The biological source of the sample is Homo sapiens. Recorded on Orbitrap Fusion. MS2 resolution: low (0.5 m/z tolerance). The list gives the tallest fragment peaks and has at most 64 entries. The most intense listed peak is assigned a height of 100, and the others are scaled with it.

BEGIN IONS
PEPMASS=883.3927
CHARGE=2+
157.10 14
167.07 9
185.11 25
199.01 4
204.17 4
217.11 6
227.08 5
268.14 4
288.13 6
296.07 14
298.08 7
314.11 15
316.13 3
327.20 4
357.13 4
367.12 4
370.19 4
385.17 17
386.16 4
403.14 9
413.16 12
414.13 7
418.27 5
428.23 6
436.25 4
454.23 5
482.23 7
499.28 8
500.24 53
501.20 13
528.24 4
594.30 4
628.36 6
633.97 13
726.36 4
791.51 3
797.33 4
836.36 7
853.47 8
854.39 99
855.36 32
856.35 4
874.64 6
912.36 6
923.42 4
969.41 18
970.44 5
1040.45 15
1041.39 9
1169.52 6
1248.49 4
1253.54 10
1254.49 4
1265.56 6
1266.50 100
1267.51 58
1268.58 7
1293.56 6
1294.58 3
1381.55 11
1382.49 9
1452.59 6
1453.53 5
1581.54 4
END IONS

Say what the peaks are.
{"327.20": "y3", "428.23": "y4", "499.28": "y5", "628.36": "y6", "854.39": "y8", "969.41": "y9", "1040.45": "y10", "1169.52": "y11", "1266.50": "y12", "633.97": "y12++", "1381.55": "y13", "1452.59": "y14", "791.51": "y15++", "314.11": "b3", "385.17": "b4", "500.24": "b5", "726.36": "b7", "797.33": "b8", "912.36": "b9", "836.36": "y8-H2O", "1248.49": "y12-H2O", "296.07": "b3-H2O", "367.12": "b4-H2O", "157.10": "a2", "357.13": "a4", "167.07": "b2-H2O or y1-H2O", "185.11": "y1 or b2", "386.16": "b4 iso1", "501.20": "b5 iso1", "855.36": "y8 iso1", "970.44": "y9 iso1", "1041.39": "y10 iso1", "1382.49": "y13 iso1", "1453.53": "y14 iso1"}

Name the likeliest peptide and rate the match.
PSEADPEADPEEATAAR(+10)
How sure: 0.99